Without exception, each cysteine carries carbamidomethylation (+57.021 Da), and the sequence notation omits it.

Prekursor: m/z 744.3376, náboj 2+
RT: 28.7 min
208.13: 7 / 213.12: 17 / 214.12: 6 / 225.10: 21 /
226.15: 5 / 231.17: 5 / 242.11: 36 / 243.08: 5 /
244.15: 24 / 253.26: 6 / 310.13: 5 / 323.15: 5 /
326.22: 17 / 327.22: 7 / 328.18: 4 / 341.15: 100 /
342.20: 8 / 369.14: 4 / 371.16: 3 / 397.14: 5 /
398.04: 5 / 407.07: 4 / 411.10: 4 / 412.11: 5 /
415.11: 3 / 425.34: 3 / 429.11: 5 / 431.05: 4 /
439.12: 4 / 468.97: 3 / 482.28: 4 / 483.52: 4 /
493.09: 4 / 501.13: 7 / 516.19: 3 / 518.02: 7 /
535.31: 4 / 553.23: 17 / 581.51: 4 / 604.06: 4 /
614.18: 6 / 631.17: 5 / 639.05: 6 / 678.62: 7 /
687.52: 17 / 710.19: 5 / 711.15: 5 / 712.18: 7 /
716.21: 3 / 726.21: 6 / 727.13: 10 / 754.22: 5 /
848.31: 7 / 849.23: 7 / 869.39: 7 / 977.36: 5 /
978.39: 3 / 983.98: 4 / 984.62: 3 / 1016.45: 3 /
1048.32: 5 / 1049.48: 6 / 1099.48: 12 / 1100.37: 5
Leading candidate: LQFDDDSNPDPPK (prob. 99%)
Mods: none
Formula: C64H94N16O25
Calculated mass: 1486.6576 Da
Mass error: +2.0 ppm
Matched intensity: 44%
Cleavages seen: 6 of 12
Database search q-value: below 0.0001
Protein match: Trifunctional nucleotide phosphoesterase protein YfkN (yfkN, O34313)
Residues: 651-663
Organism: Bacillus subtilis
Measured neutral mass: 1486.661 Da
Ion assignments: b2-NH3 = 225.10, b2 = 242.11, y2 = 244.15, y3-H2O = 323.15, y3 = 341.15, b3-H2O = 371.16, y5-H2O = 535.31, y5 = 553.23, b6-H2O = 716.21, y8 = 869.39, y10 = 1099.48, y10 iso1 = 1100.37

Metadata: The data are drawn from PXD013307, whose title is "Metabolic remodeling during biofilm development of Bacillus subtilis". Organism(s): Bacillus subtilis subsp. subtilis NCIB 3610 = ATCC 6051 = DSM 10. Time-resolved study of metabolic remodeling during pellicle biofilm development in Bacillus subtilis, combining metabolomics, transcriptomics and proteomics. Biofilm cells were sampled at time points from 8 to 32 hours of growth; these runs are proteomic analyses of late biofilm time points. Sample details: strain: NCIB 3610; material: pellicle biofilm cells; time: 28 h. The protease used was trypsin. Fragmentation was done with HCD. MS2 resolution: low (0.5 m/z tolerance).